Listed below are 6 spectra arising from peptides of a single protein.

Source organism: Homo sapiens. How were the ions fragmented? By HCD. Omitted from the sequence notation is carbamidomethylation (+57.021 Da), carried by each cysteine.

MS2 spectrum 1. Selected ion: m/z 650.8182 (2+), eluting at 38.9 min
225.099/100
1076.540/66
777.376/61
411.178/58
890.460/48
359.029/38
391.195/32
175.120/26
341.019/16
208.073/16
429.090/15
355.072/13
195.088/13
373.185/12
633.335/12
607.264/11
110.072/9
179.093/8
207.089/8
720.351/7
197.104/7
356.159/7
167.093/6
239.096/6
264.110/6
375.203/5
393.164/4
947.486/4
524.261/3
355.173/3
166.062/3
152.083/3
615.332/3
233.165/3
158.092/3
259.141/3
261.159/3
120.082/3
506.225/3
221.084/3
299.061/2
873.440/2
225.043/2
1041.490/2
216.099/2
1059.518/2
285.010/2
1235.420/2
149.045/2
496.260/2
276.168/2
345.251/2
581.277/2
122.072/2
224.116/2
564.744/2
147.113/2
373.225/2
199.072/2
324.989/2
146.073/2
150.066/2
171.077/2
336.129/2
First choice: SHWIGLTDSER
Certainty: very strong
Explained peaks: Imm-H at 110.072; y1-NH3 at 158.092; y1 at 175.120; a2 at 197.104; b2-H2O at 207.089; b2 at 225.099; y3-H2O at 373.185; y3 at 391.195; b3-H2O at 393.164; b3 at 411.178; y4 at 506.225; b4 at 524.261; y5 at 607.264; y6 at 720.351; y7 at 777.376; y8-NH3 at 873.440; y8 at 890.460; y9-NH3 at 1059.518; y9 at 1076.540

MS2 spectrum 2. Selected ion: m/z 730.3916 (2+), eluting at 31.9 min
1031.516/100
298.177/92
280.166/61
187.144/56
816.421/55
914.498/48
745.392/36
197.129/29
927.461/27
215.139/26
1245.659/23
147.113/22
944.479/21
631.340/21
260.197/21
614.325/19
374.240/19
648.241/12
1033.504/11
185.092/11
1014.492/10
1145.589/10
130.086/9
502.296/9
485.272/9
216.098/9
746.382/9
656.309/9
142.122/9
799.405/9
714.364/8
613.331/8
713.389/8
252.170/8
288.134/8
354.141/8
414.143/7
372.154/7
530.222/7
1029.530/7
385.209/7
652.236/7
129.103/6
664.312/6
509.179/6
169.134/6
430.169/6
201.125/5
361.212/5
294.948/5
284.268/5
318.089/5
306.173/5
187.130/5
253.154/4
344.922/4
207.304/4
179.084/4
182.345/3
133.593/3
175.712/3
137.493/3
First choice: ITTISQANEQNLK
Certainty: very strong
Explained peaks: y1-H2O at 129.103; y1-NH3 at 130.086; y1 at 147.113; a2 at 187.144; b2-H2O at 197.129; int IS at 201.125; b2 at 215.139; int SQ at 216.098; y2 at 260.197; b3-H2O at 298.177; int NEQ-H2O at 354.141; int NEQ at 372.154; y3 at 374.240; y4-NH3 at 485.272; y4 at 502.296; y5-H2O at 613.331; y5 at 631.340; y6 at 745.392; y7 at 816.421; y8-NH3 at 927.461; y8 at 944.479; y9-NH3 at 1014.492; y9 at 1031.516

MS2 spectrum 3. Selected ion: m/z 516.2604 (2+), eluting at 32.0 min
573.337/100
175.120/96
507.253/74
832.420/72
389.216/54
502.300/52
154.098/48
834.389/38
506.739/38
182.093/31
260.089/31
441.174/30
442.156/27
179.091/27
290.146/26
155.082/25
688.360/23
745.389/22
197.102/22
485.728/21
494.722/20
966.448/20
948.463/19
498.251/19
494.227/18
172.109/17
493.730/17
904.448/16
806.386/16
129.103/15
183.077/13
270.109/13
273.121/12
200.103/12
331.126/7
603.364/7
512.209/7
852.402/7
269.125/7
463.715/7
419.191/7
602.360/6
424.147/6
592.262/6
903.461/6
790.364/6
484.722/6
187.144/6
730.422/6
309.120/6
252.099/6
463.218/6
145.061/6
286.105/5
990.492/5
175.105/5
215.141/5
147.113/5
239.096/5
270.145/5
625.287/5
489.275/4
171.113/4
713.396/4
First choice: QASGDALVDR
Certainty: very strong
Explained peaks: int SG at 145.061; a2 at 172.109; y1 at 175.120; b2-H2O at 182.093; b2-NH3 at 183.077; b2 at 200.103; int SGD at 260.089; b3-H2O at 269.125; b3-NH3 at 270.109; y2-NH3 at 273.121; y2 at 290.146; int ASGD at 331.126; y3 at 389.216; b5-H2O at 441.174; b5-NH3 at 442.156; y4 at 502.300; precursor-H2O 2+ at 507.253; b6-H2O at 512.209; y5 at 573.337; y6 at 688.360; y7 at 745.389; y8 at 832.420; y9 at 903.461

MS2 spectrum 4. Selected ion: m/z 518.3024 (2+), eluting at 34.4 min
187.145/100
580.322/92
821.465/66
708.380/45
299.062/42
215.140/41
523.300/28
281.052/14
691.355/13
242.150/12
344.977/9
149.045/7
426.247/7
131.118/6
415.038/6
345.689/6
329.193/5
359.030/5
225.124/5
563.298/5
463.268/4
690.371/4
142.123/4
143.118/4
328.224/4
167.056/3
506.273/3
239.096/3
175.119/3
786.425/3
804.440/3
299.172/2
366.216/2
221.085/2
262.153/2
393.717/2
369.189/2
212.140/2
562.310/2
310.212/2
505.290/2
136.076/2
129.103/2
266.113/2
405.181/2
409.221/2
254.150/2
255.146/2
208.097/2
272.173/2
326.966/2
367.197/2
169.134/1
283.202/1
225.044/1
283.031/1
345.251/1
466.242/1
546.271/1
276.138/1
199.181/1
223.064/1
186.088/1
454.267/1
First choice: TILQGPPGPR
Certainty: very strong
Explained peaks: y1 at 175.119; int QG at 186.088; a2 at 187.145; b2 at 215.140; int LQ at 242.150; y2-NH3 at 255.146; y5 2+ at 262.153; y2 at 272.173; int LQG at 299.172; b3-H2O at 310.212; b3 at 328.224; y3 at 329.193; y4-NH3 at 409.221; y4 at 426.247; y5-NH3 at 506.273; y5 at 523.300; y6-NH3 at 563.298; y6 at 580.322; y7-NH3 at 691.355; y7 at 708.380; y8-NH3 at 804.440; y8 at 821.465

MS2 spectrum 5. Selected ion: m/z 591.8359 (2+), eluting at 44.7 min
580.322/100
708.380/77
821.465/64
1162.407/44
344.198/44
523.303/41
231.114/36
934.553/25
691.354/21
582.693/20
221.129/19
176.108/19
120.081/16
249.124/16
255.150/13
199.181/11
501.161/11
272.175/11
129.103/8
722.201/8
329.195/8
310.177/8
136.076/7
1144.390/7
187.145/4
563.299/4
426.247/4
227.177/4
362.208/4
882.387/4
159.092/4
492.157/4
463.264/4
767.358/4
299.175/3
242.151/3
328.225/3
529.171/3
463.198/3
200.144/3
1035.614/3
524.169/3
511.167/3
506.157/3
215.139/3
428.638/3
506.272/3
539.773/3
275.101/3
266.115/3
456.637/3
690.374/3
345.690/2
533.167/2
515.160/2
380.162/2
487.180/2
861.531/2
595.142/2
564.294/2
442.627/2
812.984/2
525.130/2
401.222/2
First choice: FTILQGPPGPR
Certainty: very strong
Explained peaks: Imm-F at 120.081; int TI-CO at 187.145; int IL-CO at 199.181; int TI at 215.139; a2 at 221.129; int IL at 227.177; b2-H2O at 231.114; int LQ at 242.151; b2 at 249.124; y2-NH3 at 255.150; y2 at 272.175; int LQG at 299.175; int TIL at 328.225; y3 at 329.195; b3-H2O at 344.198; b3 at 362.208; y4 at 426.247; y5-NH3 at 506.272; y5 at 523.303; y6-NH3 at 563.299; y6 at 580.322; y7-NH3 at 691.354; y7 at 708.380; y8 at 821.465; y9 at 934.553

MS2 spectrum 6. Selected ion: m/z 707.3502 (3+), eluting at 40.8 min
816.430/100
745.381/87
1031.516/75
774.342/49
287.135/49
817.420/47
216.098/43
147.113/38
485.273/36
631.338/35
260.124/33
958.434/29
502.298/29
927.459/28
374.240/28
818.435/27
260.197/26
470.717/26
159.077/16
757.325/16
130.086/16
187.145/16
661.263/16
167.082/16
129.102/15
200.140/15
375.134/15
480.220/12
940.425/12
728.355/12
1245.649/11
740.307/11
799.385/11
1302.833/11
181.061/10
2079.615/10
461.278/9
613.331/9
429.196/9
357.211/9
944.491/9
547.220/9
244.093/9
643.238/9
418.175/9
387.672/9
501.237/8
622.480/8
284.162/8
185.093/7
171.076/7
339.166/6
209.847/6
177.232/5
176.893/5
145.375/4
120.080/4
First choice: TGQMENITTISQANEQNLK
Certainty: very strong
Explained peaks: y1-H2O at 129.102; y1-NH3 at 130.086; y1 at 147.113; b2 at 159.077; int SQ at 216.098; int EN at 244.093; y2 at 260.197; b3 at 287.135; y3-NH3 at 357.211; y3 at 374.240; int MEN at 375.134; b4 at 418.175; y4-NH3 at 485.273; y4 at 502.298; b5 at 547.220; y5-H2O at 613.331; y5 at 631.338; b6 at 661.263; y6-NH3 at 728.355; y6 at 745.381; b7-NH3 at 757.325; b7 at 774.342; y7-NH3 at 799.385; y7 at 816.430; y8-NH3 at 927.459; y8 at 944.491; b9-H2O at 958.434; y9 at 1031.516; y11 at 1245.649

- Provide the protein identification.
  Collectin-12 (COLEC12, Q5KU26).

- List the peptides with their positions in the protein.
  QASGDALVDR (140-149), TGQMENITTISQANEQNLK (294-312), ITTISQANEQNLK (300-312), FTILQGPPGPR (438-448), TILQGPPGPR (439-448), SHWIGLTDSER (663-673).

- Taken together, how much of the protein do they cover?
  51 of 742 residues; coverage 7%.